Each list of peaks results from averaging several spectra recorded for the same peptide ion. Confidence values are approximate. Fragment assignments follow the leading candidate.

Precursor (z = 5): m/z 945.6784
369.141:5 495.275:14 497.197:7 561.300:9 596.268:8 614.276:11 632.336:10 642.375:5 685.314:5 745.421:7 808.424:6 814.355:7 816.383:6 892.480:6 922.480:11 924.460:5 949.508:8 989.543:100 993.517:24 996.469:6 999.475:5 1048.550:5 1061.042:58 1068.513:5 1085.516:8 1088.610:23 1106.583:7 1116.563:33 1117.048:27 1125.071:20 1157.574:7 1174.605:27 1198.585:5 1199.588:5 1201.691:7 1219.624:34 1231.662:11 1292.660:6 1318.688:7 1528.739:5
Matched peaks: 808.424 -> y6, 922.480 -> y7 +N, 993.517 -> y8 +A, 1106.583 -> y9 +I, 1292.660 -> y10 +W, 1528.739 -> y25²⁺, 1157.574 -> y29³⁺, 1219.624 -> y31³⁺ +SV, 1088.610 -> y9-H2O
Candidate peptides:
* AIIEDAGLVWSVVESVPIHEDIKTHTGN(deam)YEQWIANYQQTLR	toss-up, 60%
* something else	toss-up, 40%

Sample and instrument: The sample derives from Escherichia coli. Fragmentation used: HCD.